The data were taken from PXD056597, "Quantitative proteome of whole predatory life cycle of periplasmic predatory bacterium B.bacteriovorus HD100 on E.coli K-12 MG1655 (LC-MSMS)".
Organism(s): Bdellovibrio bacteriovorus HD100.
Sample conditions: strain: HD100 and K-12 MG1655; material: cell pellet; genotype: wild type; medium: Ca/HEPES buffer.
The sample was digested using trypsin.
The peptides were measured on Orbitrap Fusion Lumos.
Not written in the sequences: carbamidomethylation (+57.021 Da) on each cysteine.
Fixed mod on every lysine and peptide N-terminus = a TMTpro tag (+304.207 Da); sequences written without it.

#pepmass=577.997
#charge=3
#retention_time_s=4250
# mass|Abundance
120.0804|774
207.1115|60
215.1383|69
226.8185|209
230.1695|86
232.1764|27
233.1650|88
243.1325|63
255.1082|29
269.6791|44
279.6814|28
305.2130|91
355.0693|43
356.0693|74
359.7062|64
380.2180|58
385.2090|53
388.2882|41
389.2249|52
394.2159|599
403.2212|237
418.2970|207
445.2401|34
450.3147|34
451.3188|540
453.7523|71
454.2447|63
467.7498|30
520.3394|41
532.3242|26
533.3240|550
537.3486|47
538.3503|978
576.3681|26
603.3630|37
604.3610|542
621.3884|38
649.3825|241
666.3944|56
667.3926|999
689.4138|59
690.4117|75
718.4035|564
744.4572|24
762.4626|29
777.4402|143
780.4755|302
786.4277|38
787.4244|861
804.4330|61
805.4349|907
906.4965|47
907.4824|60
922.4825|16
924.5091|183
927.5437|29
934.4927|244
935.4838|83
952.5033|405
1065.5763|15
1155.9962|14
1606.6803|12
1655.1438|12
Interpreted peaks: 451.3188 (y1 +K) | 538.3503 (y2 +S) | 269.6791 (y2++) | 667.3926 (y3 +E) | 780.4755 (y4 +I) | 927.5437 (y5 +F) | 418.2970 (b1 +L) | 533.3240 (b2 +D) | 604.3610 (b3 +A) | 718.4035 (b4 +N) | 805.4349 (b5 +S) | 952.5033 (b6 +F) | 520.3394 (y2-H2O) | 649.3825 (y3-H2O) | 762.4626 (y4-H2O) | 787.4244 (b5-H2O) | 934.4927 (b6-H2O) | 935.4838 (b6-NH3) | 576.3681 (a3) | 690.4117 (a4) | 777.4402 (a5) | 924.5091 (a6) | 215.1383 (int. IE-CO) | 243.1325 (int. IE) | 120.0804 (imm(F)) | 305.2130 (whole tag)
Peptide matches:
- LDANSFIESK | 0.99
Modifications: only the fixed ones
Molecular formula: C65[13C]14H128N14[15N]4O24
Monoisotopic mass: 1730.9700 Da
Explained intensity: 78%
Backbone bonds with an ion: 9 of 9
Protein: Putative flavoprotein (Bd1997, Q6MLL1)
Precursor neutral mass: 1730.969 Da
Order taken from the database: none